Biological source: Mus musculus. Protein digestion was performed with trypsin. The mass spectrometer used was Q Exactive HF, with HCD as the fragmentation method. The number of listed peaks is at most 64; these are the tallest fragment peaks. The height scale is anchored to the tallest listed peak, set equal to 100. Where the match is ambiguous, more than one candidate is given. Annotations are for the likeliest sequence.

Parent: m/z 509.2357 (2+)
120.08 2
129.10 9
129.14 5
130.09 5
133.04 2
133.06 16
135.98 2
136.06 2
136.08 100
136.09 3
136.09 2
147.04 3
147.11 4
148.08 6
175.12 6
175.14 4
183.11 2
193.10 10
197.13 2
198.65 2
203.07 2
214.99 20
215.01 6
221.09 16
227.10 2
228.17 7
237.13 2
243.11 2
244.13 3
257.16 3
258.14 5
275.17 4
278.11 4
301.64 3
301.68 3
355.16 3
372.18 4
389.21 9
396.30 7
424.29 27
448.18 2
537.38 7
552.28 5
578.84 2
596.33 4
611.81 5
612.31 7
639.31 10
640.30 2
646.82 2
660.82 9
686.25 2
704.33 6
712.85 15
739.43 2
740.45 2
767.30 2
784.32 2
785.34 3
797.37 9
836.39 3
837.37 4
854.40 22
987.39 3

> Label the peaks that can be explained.
147.11 y1, 275.17 y2, 389.21 y3, 552.28 y4, 639.31 y5, 797.37 y7, 854.40 y8, 221.09 b2, 278.11 b3, 129.10 y1-H2O, 130.09 y1-NH3, 257.16 y2-H2O, 258.14 y2-NH3, 372.18 y3-NH3, 836.39 y8-H2O, 837.37 y8-NH3, 448.18 b5-H2O, 193.10 a2, 243.11 int(NQ), 136.08 imm Y

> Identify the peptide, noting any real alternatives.
YGGTSYNQK [0.99]

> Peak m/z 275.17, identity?
m/z 275.17, ion y2, the last 2 residues (QK), charge 1+.

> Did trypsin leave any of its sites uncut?
No site was missed.

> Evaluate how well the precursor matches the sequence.
Theory gives m/z 509.2354; the error is then +0.5 ppm.

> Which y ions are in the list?
y1, y2, y3, y4, y5, y7 and y8.